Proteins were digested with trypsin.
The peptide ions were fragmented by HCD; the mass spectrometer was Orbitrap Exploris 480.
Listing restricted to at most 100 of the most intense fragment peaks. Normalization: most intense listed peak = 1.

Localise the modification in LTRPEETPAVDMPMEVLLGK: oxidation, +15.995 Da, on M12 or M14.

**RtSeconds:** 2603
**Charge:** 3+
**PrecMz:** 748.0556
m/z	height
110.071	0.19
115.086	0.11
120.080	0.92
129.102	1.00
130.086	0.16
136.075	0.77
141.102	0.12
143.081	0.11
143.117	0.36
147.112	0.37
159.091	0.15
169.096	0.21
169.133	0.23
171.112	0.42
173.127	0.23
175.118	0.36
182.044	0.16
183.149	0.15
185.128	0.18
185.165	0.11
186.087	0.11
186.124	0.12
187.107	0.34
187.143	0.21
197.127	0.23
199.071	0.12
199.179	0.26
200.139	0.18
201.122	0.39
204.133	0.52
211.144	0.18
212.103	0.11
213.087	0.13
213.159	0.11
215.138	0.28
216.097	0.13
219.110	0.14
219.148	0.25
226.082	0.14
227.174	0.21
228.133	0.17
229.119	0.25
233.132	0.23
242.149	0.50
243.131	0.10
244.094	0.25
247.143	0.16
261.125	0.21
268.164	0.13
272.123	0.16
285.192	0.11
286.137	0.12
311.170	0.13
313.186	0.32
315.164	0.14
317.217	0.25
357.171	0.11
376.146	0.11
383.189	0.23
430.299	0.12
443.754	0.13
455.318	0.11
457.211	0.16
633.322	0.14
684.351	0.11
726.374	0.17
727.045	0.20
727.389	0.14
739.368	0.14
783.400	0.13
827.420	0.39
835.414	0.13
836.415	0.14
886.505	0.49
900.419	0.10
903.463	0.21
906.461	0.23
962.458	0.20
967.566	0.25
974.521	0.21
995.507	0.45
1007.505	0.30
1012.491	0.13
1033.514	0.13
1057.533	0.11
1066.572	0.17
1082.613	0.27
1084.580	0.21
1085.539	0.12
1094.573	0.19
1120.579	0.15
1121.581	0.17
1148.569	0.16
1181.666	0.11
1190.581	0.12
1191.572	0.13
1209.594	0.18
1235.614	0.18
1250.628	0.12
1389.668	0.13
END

What is seen for y8++ at 443.754 and y8 at 886.505 fits M12 and does not fit M14. The modification sits at M12, so the peptide is LTRPEETPAVDM(ox)PMEVLLGK.

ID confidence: 99%
Identified fragments:
129.10: y1-H2O
130.09: y1-NH3
147.11: y1
186.12: b3++
187.11: y2-NH3
187.14: a2
197.13: b2-H2O
204.13: y2
215.14: b2
268.16: internal PAV
286.14: internal AVD
317.22: y3
383.19: internal PAVD
430.30: y4
443.75: y8++
457.21: internal PMEV
726.37: b6
827.42: b7
886.51: y8
906.46: b8-H2O
995.51: b9
1094.57: b10
1148.57: y10
1191.57: b11-H2O
1209.59: b11